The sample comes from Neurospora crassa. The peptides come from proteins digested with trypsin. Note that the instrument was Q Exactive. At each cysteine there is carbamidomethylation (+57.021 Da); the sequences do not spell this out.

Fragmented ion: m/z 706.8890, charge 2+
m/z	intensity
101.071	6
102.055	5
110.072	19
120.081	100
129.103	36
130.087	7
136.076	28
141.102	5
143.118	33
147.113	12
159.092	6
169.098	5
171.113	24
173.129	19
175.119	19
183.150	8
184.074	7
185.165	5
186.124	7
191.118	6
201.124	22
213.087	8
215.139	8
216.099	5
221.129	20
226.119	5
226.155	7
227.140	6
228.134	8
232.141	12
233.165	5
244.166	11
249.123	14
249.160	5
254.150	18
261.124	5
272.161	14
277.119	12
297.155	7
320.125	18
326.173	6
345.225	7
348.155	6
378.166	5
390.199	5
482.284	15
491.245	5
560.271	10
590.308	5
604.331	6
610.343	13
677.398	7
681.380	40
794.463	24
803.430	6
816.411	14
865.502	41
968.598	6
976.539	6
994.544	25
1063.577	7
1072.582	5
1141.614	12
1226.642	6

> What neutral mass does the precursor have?
1411.763 Da. Working: subtract the proton mass 1.00728 from the m/z, then multiply by 2.

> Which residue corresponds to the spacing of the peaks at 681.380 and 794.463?
Between the peaks lies a gap of 113.083, matching leucine or isoleucine (L/I), for which the residue mass is 113.084.

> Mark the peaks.
175.119  y1+ +R
232.141  y2+ +G
345.225  y3+ +L
482.284  y4+ +H
610.343  y5+ +Q
681.380  y6+ +A
794.463  y7+ +I
865.502  y8+ +A
994.544  y9+ +E
1141.614  y10+ +F
171.113  b2+ +GL
272.161  b3+ +T
803.430  b8+
976.539  y9-H2O+
254.150  b3-H2O+
143.118  a2+
244.166  a3+
215.139  int. LT
221.129  int. TF-CO
249.123  int. TF
277.119  int. FE
348.155  int. FEA
378.166  int. TFE
101.071  Imm-Q
102.055  Imm-E
110.072  Imm-H
120.081  Imm-F

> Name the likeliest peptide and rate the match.
GLTFEAIAQHLGR, probability 99%

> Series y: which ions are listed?
y1, y2, y3, y4, y5, y6, y7, y8, y9 and y10.